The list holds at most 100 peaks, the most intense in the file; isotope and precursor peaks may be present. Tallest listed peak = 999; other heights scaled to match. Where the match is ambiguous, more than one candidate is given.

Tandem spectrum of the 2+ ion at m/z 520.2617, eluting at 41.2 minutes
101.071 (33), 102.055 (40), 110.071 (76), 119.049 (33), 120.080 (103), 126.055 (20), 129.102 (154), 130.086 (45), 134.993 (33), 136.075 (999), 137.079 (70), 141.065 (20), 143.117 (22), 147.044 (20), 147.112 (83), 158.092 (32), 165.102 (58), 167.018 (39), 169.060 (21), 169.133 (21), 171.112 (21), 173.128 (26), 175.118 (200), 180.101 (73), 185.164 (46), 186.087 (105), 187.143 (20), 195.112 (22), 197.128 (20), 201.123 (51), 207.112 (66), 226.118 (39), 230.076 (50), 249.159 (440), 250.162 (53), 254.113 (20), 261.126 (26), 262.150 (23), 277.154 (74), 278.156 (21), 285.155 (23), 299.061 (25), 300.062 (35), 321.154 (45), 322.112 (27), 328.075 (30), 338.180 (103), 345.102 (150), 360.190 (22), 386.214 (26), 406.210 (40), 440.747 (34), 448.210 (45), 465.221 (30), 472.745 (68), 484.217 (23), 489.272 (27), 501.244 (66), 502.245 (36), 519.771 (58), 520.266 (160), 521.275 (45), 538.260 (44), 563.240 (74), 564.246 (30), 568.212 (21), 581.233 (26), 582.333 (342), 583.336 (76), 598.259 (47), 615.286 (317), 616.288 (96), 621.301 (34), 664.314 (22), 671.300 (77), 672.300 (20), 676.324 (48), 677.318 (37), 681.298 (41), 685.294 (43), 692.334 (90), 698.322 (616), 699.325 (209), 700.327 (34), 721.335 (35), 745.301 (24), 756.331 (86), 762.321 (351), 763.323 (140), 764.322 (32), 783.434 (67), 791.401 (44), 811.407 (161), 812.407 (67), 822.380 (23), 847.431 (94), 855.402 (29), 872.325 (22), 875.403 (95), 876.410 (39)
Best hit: DNDIPVGPGR
P(correct): 0.90
Molecular formula: C43H70N14O16; Precursor mass error: -0.6 ppm; Bonds covered: 5 of 9; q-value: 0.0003; Source protein: DNA polymerase III subunit alpha (dnaE, P52022); Organism: Vibrio cholerae; Precursor neutral mass: 1038.509 Da; Residues whose order the peaks leave open: D1-N2, P5-V6, G7-G9
Peaks accounted for:
  158.092 y1-17
  175.118 y1
  230.076 b2
  328.075 b3-17
  345.102 b3
  386.214 y4
  582.333 y6
  583.336 y6 M+1

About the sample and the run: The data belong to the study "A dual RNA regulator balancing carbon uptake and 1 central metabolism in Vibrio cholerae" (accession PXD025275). Sample organism: Vibrio cholerae O1 biovar El Tor str. N16961. Sample details: material: cell lysate immunoprecipitate; genotype: wild type with SPA-tagged vcdP over-expression plasmid; treatment: anti-FLAG pull-down; medium: LB; time: mid-log phase. Proteins were cut into peptides with trypsin. Instrument: Q Exactive Plus, HCD.